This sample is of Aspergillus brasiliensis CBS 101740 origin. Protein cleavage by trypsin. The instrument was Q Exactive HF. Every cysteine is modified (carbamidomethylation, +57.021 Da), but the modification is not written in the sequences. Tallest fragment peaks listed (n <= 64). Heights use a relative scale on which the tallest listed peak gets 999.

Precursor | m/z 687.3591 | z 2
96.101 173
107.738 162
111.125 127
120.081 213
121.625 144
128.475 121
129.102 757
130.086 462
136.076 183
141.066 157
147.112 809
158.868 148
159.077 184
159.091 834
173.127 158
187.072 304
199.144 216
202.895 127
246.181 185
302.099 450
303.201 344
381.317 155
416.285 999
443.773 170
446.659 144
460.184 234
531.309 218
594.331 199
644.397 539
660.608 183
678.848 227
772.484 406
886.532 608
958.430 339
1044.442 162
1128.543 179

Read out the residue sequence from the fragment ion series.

The precursor at m/z 687.3591, charge 2+, has a neutral mass of 1372.704 Da.

Series: y; read from: C-terminus; start: water plus a proton (19.018):
y1 147.112: +128.094 = K
y2 246.181: +99.069 = V
y3 303.201: +57.020 = G
y4 416.285: +113.084 = L/I
y5 531.309: +115.024 = D
y6 644.397: +113.088 = L/I
y7 772.484: +128.087 = K
y8 886.532: +114.048 = N
Last y ion to MH+: 487.18 = a gap, left open

From a start of one proton (1.007), the b ions read from the N-terminal end:
b 187.072: +186.065 = possibly W, or A + D, or E + G
b 302.099: +115.027 = D
b 958.430: +656.331 = a gap, left open
b 1128.543: +170.113 = possibly A + V, or G + L/I
Final b -> MH+ less water: 227.16 = possibly A + R, or K + V

From b 302.099, y 886.532 and the neutral mass: 186.09 = W

So far the sequence reads {186.065}DWNKLDLGVK, with masses in place of the unread parts. Any L could be I.

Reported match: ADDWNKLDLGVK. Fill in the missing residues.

The gap of 186.065 is AD, calculated 186.064.
Whole peptide: calculated 1372.699 Da, measured 1372.704.

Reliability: very strong, 99%
Ions assigned:
129.102,y1-H2O
130.086,y1-NH3
147.112,y1
159.077,a2
159.091,imm(W)
187.072,b2
246.181,y2
302.099,b3
303.201,y3
416.285,y4
443.773,y8++
531.309,y5
594.331,y10++
644.397,y6
678.848,prec-NH3++
772.484,y7
886.532,y8
958.430,b8
1128.543,b10